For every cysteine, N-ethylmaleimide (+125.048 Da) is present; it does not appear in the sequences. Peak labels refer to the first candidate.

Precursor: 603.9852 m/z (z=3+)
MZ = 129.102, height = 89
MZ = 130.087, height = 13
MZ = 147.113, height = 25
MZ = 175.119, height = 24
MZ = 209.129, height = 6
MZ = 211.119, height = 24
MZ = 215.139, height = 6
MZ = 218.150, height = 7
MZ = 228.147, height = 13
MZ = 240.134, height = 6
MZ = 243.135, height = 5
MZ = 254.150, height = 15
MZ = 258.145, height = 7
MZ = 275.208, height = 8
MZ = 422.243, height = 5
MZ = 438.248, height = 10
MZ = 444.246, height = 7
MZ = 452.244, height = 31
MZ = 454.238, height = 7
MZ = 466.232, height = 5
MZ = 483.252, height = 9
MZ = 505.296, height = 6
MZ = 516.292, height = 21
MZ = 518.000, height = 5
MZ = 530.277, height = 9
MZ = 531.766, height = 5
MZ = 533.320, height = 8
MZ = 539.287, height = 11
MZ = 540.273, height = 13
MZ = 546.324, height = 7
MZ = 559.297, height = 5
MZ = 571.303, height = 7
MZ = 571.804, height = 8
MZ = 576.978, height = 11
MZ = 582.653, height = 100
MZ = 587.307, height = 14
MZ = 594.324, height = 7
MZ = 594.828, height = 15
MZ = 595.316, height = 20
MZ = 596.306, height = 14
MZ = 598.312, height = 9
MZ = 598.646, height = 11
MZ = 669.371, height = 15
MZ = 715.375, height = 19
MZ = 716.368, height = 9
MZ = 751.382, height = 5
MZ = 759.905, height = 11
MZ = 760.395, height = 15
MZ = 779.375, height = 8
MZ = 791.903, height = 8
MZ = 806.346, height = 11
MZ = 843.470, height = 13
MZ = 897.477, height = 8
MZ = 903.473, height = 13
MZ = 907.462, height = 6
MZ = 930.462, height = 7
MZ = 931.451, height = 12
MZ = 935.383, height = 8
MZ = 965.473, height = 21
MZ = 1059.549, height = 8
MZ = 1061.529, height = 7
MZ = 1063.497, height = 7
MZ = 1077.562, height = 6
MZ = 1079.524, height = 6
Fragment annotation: 582.653: precursor-CH4SO+++; 452.244: b8++; 175.119: y1; 211.119: b2-NH3; 516.292: b9++; 715.375: y6-CH4SO; 669.371: b6; 903.473: b8; 228.147: b2; 843.470: y7-CH4SO; 539.287: internal PESKP; 598.646: precursor-NH3+++ M+1; 759.905: y13-CH4SO++; 598.312: precursor-NH3+++; 779.375: y6; 791.903: y13++; 571.804: b10-NH3++; 571.303: y9++; 454.238: b4; 907.462: y7
Best match: ARPESKPHKQM(+15.99)LSER
Probability correct: 90%
Elemental formula: C75H128N26O24S
Mass error: +1.2 ppm
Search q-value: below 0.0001
Taxon: Rattus norvegicus
Stretches of unproven order: A1-R2, P3-E4, S5-K6, P7-H8, Q10-E14

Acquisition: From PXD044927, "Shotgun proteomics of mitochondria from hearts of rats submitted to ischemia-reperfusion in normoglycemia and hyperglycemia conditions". The sample was prepared from Rattus norvegicus. enzyme=trypsin. Mass spectrometer used: Q Exactive HF.